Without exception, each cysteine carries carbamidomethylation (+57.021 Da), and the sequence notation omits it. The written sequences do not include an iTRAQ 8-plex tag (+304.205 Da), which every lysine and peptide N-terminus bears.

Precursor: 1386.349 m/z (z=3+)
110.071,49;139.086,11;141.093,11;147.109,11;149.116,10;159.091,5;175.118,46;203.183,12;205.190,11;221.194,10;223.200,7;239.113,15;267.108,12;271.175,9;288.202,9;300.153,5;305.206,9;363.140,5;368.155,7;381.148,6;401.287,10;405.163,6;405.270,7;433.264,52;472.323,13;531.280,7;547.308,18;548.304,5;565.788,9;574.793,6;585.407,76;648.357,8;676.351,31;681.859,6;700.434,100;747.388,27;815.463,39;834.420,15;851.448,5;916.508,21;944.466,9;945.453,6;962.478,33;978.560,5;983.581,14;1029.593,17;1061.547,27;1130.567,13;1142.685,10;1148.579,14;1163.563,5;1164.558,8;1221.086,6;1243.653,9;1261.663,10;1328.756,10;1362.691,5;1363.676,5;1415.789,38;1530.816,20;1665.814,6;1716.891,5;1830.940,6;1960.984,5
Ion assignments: 175.118 y1 +R | 288.202 y2 +I | 401.287 y3 +L | 472.323 y4 +A | 585.407 y5 +I | 700.434 y6 +D | 815.463 y7 +N(deam) | 916.508 y8 +T | 1029.593 y9 +L | 1142.685 y10 +L | 1328.756 y11 +W | 1415.789 y12 +S | 1530.816 y13 +N(deam) | 1716.891 y14 +W | 1830.940 y15 +N | 433.264 b1 +Q | 547.308 b2 +N | 676.351 b3 +E | 747.388 b4 +A | 834.420 b5 +S | 962.478 b6 +Q | 1061.547 b7 +V | 1148.579 b8 +S | 1261.663 b9 +I | 1362.691 b10 +T | 1665.814 b13 +STD | 1221.086 b19++ | 271.175 y2-NH3 | 1164.558 y19-NH3++ | 944.466 b6-H2O | 945.453 b6-NH3 | 1130.567 b8-H2O | 1243.653 b9-H2O | 405.270 a1 | 648.357 a3 | 239.113 internal TH | 267.108 internal HE | 300.153 internal DIA | 363.140 internal HEN-H2O | 368.155 internal THE | 381.148 internal HEN | 405.163 internal TSTD | 110.071 Imm-H | 159.091 Imm-W
Candidates, best first:
1. QNEASQVSITSTDFFTHENWN(deam)SWLLTN(deam)DIALIR (very high)
Modified residues: deamidation on N21 and deamidation on N27 | Elemental formula: C178[13C]7H278N47[15N]O61 | Calculated mass: 4156.0332 Da | Intensity explained: 84% | Backbone bonds with an ion: 26 of 32 | Neutral mass: 4156.025 Da | Stretches of unproven order: S11-D13, F14-E18

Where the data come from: Source species: Penaeus vannamei. Recorded for this sample: material: hepatopancreas; treatment: white spot syndrome virus infection; time: 12 h post infection. Digest: trypsin. These spectra were measured on Q Exactive HF.